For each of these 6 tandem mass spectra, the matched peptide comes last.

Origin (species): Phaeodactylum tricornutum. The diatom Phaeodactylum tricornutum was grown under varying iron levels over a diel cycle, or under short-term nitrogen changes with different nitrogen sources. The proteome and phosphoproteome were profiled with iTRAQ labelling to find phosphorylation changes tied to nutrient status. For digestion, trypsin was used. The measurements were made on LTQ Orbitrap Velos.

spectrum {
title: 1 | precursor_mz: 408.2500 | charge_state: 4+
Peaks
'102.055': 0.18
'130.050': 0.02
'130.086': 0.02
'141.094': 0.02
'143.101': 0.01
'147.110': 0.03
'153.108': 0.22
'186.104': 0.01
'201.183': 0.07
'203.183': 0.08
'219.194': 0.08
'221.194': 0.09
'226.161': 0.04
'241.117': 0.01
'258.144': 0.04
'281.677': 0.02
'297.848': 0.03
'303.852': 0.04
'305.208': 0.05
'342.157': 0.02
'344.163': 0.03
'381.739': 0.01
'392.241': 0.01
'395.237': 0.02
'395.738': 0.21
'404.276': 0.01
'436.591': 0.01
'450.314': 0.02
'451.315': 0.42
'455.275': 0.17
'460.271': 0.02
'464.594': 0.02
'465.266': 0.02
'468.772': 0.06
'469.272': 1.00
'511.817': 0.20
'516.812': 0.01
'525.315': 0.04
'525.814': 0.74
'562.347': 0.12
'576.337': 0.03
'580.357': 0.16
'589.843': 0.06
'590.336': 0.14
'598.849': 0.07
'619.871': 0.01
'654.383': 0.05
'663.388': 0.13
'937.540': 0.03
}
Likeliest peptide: (+304.21)-SLREFLEK(+304.21)
Confidence: 0.99
Modifications: an iTRAQ 8-plex tag on the N-terminus and an iTRAQ 8-plex tag on K8
Molecular formula: C60[13C]14H124N18[15N]2O20
Theoretical neutral mass: 1628.9711 Da
Precursor error: -0.1 ppm
Explained intensity: 63%
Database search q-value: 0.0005
Residues the ladder does not order: L2-E4
Peak assignments: {"b5(2+)": 469.27, "b6(2+)": 525.81, "y1": 451.32, "b4(2+)": 395.74, "immonium E": 102.06, "y2": 580.36, "b7(2+)": 590.34, "y2-18": 562.35, "y1(2+)": 226.16, "b5": 937.54, "y2-18(2+)": 281.68, "b5-18(2+)": 460.27, "b1": 392.24, "y7(2+)": 619.87, "b6-18(2+)": 516.81}

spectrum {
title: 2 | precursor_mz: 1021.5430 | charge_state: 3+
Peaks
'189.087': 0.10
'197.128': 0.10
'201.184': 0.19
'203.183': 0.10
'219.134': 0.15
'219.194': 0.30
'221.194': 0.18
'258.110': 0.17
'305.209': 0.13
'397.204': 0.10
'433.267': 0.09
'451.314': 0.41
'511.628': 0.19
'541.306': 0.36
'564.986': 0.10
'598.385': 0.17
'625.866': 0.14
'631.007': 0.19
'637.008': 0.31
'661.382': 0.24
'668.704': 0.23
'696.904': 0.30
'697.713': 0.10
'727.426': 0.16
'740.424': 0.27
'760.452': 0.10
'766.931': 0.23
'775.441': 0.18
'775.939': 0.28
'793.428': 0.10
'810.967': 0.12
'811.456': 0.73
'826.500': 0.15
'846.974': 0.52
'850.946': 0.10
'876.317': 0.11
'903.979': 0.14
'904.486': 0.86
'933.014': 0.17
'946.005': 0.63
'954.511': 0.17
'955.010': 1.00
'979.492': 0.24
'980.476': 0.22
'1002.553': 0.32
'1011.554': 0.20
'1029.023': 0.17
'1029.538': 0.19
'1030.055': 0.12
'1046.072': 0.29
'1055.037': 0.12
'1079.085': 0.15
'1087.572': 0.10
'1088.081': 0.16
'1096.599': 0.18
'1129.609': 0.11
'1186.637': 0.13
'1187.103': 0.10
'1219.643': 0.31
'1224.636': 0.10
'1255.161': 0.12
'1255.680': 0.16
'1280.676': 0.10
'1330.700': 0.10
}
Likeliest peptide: (+304.21)-QK(+304.21)DQAAAASAAADTISTLDAFTSSL
Confidence: 0.99
Modifications: an iTRAQ 8-plex tag on the N-terminus and an iTRAQ 8-plex tag on K2
Molecular formula: C117[13C]14H216N34[15N]2O47
Theoretical neutral mass: 3061.6029 Da
Precursor error: +1.4 ppm
Explained intensity: 51%
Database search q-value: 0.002
Residues the ladder does not order: K2-A6, S16-D19, F21-S23, S24-L25
Peak assignments: {"b14(2+)": 955.01, "b13(2+)": 904.49, "b11(2+)": 811.46, "b14-18(2+)": 946.01, "b12(2+)": 846.97, "b15-18(2+)": 1002.55, "b19(2+)": 1219.64, "b8(2+)": 696.90, "b16-18(2+)": 1046.07, "b10(2+)": 775.94, "b9(2+)": 740.42, "b7(2+)": 661.38, "b10-18(2+)": 766.93, "b15(2+)": 1011.55, "b17-18(2+)": 1096.60, "y2": 219.13, "b6(2+)": 625.87, "whole tag": 305.21, "b20(2+)": 1255.16, "internal ST": 189.09, "b1": 433.27}

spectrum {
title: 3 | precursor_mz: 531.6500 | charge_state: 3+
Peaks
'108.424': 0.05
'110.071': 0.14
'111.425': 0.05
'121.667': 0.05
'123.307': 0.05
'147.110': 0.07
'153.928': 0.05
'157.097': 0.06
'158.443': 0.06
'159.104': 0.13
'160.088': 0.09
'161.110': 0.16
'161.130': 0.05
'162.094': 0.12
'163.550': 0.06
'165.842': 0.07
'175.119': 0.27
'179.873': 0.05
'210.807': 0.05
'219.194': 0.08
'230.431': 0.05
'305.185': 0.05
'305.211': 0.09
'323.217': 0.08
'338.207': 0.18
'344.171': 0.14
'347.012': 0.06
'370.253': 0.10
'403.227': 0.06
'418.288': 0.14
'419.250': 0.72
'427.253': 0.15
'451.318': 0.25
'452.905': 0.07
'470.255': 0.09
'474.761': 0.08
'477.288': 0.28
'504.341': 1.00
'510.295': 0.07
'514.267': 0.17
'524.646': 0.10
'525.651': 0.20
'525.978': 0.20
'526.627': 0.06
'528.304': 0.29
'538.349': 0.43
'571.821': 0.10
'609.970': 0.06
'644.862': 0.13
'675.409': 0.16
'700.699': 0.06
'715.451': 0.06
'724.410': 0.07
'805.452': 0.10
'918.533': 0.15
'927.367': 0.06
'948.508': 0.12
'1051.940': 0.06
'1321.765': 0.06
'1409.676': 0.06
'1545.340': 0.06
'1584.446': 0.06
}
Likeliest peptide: (+304.21)-NLIC(+57.02)IHSK(+304.21)
Confidence: 0.99
Modifications: an iTRAQ 8-plex tag on the N-terminus, carbamidomethylation on C4 and an iTRAQ 8-plex tag on K8
Molecular formula: C56[13C]14H121N19[15N]2O18S
Theoretical neutral mass: 1591.9330 Da
Precursor error: -3.0 ppm
Explained intensity: 52%
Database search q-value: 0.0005
Residues the ladder does not order: none
Peak assignments: {"a2": 504.34, "b1": 419.25, "y2": 538.35, "b6(2+)": 528.30, "y1": 451.32, "prec-17(3+)": 525.98, "prec-18(3+)": 525.65, "y3(2+)": 338.21, "y3": 675.41, "b5": 918.53, "immonium H": 110.07, "y5": 948.51, "b4": 805.45, "b7(2+)": 571.82, "whole tag": 305.21, "y5(2+)": 474.76}

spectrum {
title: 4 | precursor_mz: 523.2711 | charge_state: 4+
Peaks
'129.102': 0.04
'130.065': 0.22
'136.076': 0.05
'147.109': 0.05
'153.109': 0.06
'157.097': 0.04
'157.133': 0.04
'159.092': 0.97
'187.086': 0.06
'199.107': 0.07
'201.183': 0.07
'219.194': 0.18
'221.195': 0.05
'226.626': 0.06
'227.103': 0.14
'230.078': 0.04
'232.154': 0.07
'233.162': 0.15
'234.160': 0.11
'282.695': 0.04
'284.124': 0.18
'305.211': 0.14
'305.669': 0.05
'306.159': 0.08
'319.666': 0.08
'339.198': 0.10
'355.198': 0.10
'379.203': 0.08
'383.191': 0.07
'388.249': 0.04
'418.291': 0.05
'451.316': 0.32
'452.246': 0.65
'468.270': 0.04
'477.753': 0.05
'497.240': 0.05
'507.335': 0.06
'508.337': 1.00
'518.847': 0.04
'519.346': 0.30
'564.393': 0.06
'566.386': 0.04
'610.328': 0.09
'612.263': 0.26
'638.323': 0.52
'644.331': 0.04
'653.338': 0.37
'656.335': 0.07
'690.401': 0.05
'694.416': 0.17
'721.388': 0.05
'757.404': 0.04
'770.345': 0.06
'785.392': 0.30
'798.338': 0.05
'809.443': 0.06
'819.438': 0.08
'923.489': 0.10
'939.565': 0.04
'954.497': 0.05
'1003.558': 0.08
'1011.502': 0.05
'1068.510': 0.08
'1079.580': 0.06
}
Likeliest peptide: (+304.21)-M(+15.99)WFPEGVNDWGK(+304.21)
Confidence: 0.99
Modifications: an iTRAQ 8-plex tag on the N-terminus, oxidation on M1 and an iTRAQ 8-plex tag on K12
Molecular formula: C83[13C]14H140N22[15N]2O25S
Theoretical neutral mass: 2089.0553 Da
Precursor error: +0.0 ppm
Explained intensity: 67%
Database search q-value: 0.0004
Residues the ladder does not order: P4-E5
Peak assignments: {"y2": 508.34, "immonium W": 159.09, "b1": 452.25, "b2": 638.32, "y9(2+)": 653.34, "y1": 451.32, "b3": 785.39, "internal PEGVND": 612.26, "internal PEG": 284.12, "y3": 694.42, "internal PE": 227.10, "whole tag": 305.21, "y5": 923.49, "y3-17(2+)": 339.20, "a2": 610.33, "b6": 1068.51, "internal PEGV": 383.19, "internal PE-28": 199.11, "y4": 809.44, "y7": 1079.58, "y9-18(2+)": 644.33, "internal GV": 157.10, "internal GV-28": 129.10, "a3": 757.40, "internal ND": 230.08}

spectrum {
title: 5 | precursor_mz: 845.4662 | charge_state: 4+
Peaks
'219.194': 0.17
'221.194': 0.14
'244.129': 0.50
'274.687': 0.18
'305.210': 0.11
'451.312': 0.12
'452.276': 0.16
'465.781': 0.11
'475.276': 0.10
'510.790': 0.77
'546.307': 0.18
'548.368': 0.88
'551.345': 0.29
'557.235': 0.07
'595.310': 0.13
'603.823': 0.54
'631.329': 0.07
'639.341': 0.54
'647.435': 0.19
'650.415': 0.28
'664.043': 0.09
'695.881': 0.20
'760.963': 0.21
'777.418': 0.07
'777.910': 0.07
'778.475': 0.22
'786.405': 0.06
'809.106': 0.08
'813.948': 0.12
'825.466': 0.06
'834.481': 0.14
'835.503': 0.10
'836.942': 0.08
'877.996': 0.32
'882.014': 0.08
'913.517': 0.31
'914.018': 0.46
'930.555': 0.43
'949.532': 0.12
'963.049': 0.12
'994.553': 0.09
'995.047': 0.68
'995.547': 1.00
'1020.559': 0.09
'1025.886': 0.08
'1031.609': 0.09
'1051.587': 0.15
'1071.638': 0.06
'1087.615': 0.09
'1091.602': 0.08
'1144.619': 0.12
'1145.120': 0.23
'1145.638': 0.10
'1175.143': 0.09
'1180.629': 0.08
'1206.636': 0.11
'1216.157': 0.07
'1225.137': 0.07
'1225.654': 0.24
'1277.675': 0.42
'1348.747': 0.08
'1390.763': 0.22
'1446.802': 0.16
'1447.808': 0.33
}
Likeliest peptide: (+304.21)-FVVQGNAADAIYASM(+15.99)GK(+304.21)TPADVPK(+304.21)
Confidence: 0.99
Modifications: an iTRAQ 8-plex tag on the N-terminus, oxidation on M15, an iTRAQ 8-plex tag on K17 and an iTRAQ 8-plex tag on K24
Molecular formula: C130[13C]21H244N37[15N]3O44S
Theoretical neutral mass: 3377.8421 Da
Precursor error: -1.9 ppm
Explained intensity: 60%
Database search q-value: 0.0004
Residues the ladder does not order: G16-K17, P19-D21
Peak assignments: {"y13(2+) 13C": 995.55, "y2": 548.37, "y13(2+)": 995.05, "y12(2+) 13C": 914.02, "y6": 930.56, "b10": 1277.68, "y11(2+)": 878.00, "y12(2+)": 913.52, "b2": 551.35, "b3": 650.42, "y16(2+) 13C": 1145.12, "b4": 778.48, "b11": 1390.76, "y9(2+)": 760.96, "y3": 647.44, "y2(2+)": 274.69, "b1": 452.28, "y14(2+)": 1051.59, "y10(2+)": 834.48, "y16(2+)": 1144.62, "y13-64(2+)": 963.05, "y1": 451.31, "b6": 949.53, "whole tag": 305.21, "b9": 1206.64, "y6(2+)": 465.78, "b5": 835.50, "b7": 1020.56, "y7": 1031.61, "b8": 1091.60, "b18(2+)": 1225.14, "b18-18(2+)": 1216.16, "y10-18(2+)": 825.47}

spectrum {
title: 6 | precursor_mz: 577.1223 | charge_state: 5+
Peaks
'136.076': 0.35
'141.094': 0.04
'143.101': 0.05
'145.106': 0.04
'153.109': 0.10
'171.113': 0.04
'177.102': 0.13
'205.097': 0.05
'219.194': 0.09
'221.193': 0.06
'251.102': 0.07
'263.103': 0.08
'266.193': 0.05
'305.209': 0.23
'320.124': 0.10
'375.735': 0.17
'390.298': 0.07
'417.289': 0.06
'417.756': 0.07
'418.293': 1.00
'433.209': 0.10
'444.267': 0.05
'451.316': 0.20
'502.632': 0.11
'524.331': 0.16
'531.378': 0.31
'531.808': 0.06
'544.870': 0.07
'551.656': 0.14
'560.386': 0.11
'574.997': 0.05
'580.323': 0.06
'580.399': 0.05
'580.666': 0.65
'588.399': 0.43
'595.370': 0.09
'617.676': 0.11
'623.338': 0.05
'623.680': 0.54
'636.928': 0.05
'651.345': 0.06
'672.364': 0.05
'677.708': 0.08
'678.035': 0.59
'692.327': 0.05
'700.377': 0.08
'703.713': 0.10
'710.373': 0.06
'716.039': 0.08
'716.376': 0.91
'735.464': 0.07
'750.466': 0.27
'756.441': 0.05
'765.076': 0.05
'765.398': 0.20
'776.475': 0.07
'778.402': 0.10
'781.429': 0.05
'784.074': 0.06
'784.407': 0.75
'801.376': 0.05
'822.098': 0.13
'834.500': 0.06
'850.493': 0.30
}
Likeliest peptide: (+304.21)-ILGFDYESFGK(+304.21)EHPTTK(+304.21)
Confidence: 0.99
Modifications: an iTRAQ 8-plex tag on the N-terminus, an iTRAQ 8-plex tag on K11 and an iTRAQ 8-plex tag on K17
Molecular formula: C112[13C]21H205N30[15N]3O37
Theoretical neutral mass: 2880.5790 Da
Precursor error: -1.3 ppm
Explained intensity: 76%
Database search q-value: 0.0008
Residues the ladder does not order: G10-E12, P14-T16
Peak assignments: {"b1": 418.29, "y13(3+)": 716.38, "y15(3+)": 784.41, "y10(3+)": 580.67, "y12(3+)": 678.04, "y11(3+)": 623.68, "b3": 588.40, "immonium Y": 136.08, "b2": 531.38, "b5": 850.49, "y4": 750.47, "whole tag": 305.21, "y1": 451.32, "y14(3+)": 765.40, "y4(2+)": 375.74, "y9(3+)": 551.66, "internal GF-28": 177.10, "y16(3+)": 822.10, "y8(3+)": 502.63, "internal GFD": 320.12, "internal LGFD": 433.21, "internal FD": 263.10, "a1": 390.30, "b4": 735.46, "internal GF": 205.10, "y5(2+)": 444.27, "internal LG": 171.11}